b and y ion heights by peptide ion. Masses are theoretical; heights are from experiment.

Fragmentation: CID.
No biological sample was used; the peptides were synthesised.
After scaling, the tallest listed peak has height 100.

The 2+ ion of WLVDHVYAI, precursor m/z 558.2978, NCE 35
203.139 28 y2
300.171 26 b2
366.202 10 y3
375.700 4 b6++
399.239 19 b3
408.716 9 y7++
457.232 10 b7++
465.271 1 y4
492.751 100 b8++
514.266 15 b4
651.325 3 b5
717.357 15 y6
750.393 24 b6
816.425 79 y7
913.457 78 b7
929.509 7 y8
984.494 85 b8

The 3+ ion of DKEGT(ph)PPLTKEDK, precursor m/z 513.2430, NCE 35
147.113 3 y1
187.090 3 b3++
244.129 15 b2
260.142 3 y4++
262.140 31 y2
306.107 5 b5++
354.634 7 b6++
367.208 7 y6++
373.172 13 b3
391.182 5 y3
403.160 2 b7++
415.735 3 y7++
430.193 5 b4
464.261 67 y8++
519.277 3 y4
554.768 5 y9++
574.273 26 b10++
583.279 11 y10++
611.207 5 b5
638.795 100 b11++
647.800 25 y11++
696.308 21 b12++
711.847 13 y12++
927.515 11 y8

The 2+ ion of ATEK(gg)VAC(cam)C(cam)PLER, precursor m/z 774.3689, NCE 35
304.162 3 y2
417.246 1 y3
453.202 6 y7++
514.298 37 y4
544.273 10 b4
623.805 22 y9++
643.341 29 b5
674.329 36 y5
688.326 13 y10++
714.378 17 b6
738.850 4 y11++
834.360 49 y6
874.409 16 b7
905.397 100 y7
1004.465 44 y8
1034.439 18 b8
1244.576 5 b10
1246.603 3 y9
1373.619 9 b11
1375.646 1 y10

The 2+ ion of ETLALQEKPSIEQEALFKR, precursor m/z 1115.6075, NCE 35
450.282 2 y3
528.303 1 b5
634.404 6 y5
656.361 3 b6
723.409 2 y12++
763.446 2 y6
785.404 6 b7
834.428 2 b15++
851.960 2 y14++
891.505 9 y7
908.502 7 y15++
913.499 3 b8
944.020 4 y16++
1000.562 5 y17++
1010.552 2 b9
1020.547 7 y8
1028.552 1 b18++
1051.086 5 y18++
1097.584 30 b10
1133.631 2 y9
1210.668 2 b11
1220.663 4 y10
1317.716 100 y11
1339.710 2 b12
1445.811 22 y12
1574.854 9 y13
1596.812 2 b14
1667.849 2 b15
1702.912 5 y14
1780.933 1 b16
1815.996 2 y15
1928.001 2 b17